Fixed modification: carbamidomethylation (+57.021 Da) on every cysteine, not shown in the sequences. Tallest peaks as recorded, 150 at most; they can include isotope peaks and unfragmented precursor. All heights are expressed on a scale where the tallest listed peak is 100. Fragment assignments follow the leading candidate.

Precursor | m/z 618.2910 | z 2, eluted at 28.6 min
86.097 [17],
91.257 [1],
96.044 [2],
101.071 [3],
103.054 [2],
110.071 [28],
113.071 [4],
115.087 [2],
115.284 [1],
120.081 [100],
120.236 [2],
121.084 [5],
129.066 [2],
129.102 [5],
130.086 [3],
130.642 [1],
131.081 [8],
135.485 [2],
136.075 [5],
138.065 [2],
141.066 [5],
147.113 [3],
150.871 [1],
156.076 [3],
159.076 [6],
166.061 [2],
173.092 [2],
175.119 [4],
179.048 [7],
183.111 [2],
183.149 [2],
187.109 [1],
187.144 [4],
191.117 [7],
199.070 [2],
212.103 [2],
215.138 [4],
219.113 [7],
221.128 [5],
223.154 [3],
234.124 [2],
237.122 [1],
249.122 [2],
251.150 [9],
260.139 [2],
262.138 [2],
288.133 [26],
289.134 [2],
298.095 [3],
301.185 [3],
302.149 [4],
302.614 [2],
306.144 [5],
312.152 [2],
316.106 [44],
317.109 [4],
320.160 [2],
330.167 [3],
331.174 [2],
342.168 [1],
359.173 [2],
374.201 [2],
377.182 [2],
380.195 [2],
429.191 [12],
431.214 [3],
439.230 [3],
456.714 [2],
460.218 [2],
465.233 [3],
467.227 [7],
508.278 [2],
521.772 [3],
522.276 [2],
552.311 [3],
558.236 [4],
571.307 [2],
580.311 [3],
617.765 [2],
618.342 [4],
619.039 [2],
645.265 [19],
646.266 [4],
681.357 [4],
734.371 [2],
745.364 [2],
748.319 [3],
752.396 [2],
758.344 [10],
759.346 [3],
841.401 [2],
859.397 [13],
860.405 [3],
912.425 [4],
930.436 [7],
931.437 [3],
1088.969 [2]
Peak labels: 86.10: L/I immonium; 110.07: H immonium; 120.08: F immonium; 121.08: F immonium M+1; 131.08: a2; 141.07: b2-H2O; 159.08: b2; 173.09: internal AT; 179.05: y1; 187.14: internal TL-CO; 191.12: internal FA-CO; 215.14: internal TL; 219.11: internal FA; 221.13: internal TF-CO; 223.15: internal LH-CO; 249.12: internal TF; 251.15: internal LH; 288.13: b3-H2O; 289.13: b3-H2O M+1; 298.10: y2-H2O; 302.15: internal TFA-H2O; 306.14: b3; 312.15: internal LSE-H2O; 316.11: y2; 317.11: y2 M+1; 320.16: internal TFA; 330.17: internal LSE; 359.17: b4-H2O; 377.18: b4; 380.20: internal ELH; 429.19: y3; 431.21: internal TLSE; 456.71: y8-H2O^2; 460.22: b5-H2O; 467.23: internal SELH; 558.24: y4; 645.27: y5; 646.27: y5 M+1; 758.34: y6; 759.35: y6 M+1; 859.40: y7; 860.41: y7 M+1; 912.43: y8-H2O; 930.44: y8; 931.44: y8 M+1
Top candidate: GTFATLSELHC
Certainty: 0.99
Runners-up: nothing close
Modified residues: only the fixed ones
Theoretical neutral mass: 1234.5652 Da
Explained intensity: 78%
Backbone bonds with an ion: 9 of 10
Cleavage: one end was not made by the enzyme
Stretches of unproven order: G1-T2

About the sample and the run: Protein cleavage by trypsin. Fragmentation: HCD; instrument: Q Exactive HF.